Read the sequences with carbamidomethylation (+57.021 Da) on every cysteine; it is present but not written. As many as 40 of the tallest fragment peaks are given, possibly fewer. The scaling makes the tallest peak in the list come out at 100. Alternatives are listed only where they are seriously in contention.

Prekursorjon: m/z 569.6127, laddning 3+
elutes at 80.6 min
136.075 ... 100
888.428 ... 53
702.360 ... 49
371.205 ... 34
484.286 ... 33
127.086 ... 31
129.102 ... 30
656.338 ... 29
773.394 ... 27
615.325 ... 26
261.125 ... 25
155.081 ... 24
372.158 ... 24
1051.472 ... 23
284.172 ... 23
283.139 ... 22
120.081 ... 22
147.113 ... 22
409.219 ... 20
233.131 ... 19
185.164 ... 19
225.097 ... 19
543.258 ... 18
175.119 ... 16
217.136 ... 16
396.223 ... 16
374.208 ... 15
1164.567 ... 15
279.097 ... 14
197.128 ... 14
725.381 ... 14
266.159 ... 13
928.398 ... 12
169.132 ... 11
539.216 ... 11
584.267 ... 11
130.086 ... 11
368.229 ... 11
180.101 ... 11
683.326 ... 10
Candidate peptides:
1. GPQIM[+15.9949]LYDASMISHK (0.99)
PTMs: oxidation on M5
Elemental formula: C74H119N19O23S2
Explained intensity: 76%
Cleavages seen: 13 of 14
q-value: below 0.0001
Source protein: YsdC (BATR1942_12190, A0ABN3ZCD1)
Fragment matches: 127.09 = a2, 129.10 = y1-H2O, 130.09 = y1-NH3, 136.08 = imm(Y), 147.11 = y1, 155.08 = b2, 225.10 = int(SH), 233.13 = int(IM[+15.9949]-CO), 261.13 = int(IM[+15.9949]), 266.16 = y2-H2O, 279.10 = int(YD), 283.14 = b3, 284.17 = y2, 368.23 = a4, 371.21 = y3, 374.21 = int(IM[+15.9949]L), 396.22 = b4, 484.29 = y4, 539.22 = int(M[+15.9949]LYD), 543.26 = b5, 615.33 = y5, 656.34 = b6, 702.36 = y6, 773.39 = y7, 888.43 = y8, 1164.57 = y10

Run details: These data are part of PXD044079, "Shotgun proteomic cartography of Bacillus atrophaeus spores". The origin of the sample is Bacillus atrophaeus ATCC 9372. Experimental condition: strain: ATCC 9372; material: spores; extract: SDS-PAGE single band, trypsin digest. The peptides result from digestion with trypsin. Spectra were acquired on Q Exactive HF.